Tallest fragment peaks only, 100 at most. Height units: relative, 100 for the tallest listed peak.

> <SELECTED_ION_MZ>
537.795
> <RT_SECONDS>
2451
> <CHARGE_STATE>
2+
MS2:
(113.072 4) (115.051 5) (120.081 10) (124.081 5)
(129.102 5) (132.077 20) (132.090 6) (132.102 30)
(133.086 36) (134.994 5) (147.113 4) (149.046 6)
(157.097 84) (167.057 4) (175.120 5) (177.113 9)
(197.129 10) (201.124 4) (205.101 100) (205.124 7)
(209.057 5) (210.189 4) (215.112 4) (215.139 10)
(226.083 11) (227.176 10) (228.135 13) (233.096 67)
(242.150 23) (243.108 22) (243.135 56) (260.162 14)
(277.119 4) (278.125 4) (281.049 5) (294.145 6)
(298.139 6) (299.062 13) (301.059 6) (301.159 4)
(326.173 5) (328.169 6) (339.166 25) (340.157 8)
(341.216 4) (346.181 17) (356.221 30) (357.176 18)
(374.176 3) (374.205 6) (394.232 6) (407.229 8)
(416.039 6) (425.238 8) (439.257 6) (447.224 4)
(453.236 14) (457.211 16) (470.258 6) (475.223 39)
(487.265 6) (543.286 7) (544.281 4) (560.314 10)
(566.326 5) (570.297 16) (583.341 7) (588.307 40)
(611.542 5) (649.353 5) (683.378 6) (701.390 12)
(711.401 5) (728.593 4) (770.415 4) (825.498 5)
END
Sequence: TMLELLNQL
Assignment confidence: tentative
Competing matches: TMLELINQL (tentative)
The I/L forms fit the peaks equally well.
Observed mass: 1073.575 Da
Explained peaks (top candidate): y1 at 132.102, a2 at 205.101, int. LL at 227.176, int. LN at 228.135, b2 at 233.096, y2-H2O at 242.150, int. NQ at 243.108, y2-NH3 at 243.135, y2 at 260.162, b3-H2O at 328.169, b3 at 346.181, int. LEL at 356.221, y3-NH3 at 357.176, int. MLE at 374.176, y3 at 374.205, b4-H2O at 457.211, y4-NH3 at 470.258, b4 at 475.223, a5 at 560.314, b5-H2O at 570.297, y5-NH3 at 583.341, b5 at 588.307, b6-H2O at 683.378, b6 at 701.390, y6-H2O at 711.401

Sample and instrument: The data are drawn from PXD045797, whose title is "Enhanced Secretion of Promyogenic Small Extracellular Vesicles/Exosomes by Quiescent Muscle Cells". Organism of origin: Mus musculus. Conditions of this sample: strain: C2C12A2 myoblast subclone; material: small extracellular vesicles (exosomes) from culture supernatant; extract: ultracentrifugation exosome pellet, SDS-PAGE in-gel trypsin digest. The peptides come from proteins digested with trypsin. MS/MS on Orbitrap Exploris 240, fragmentation by HCD.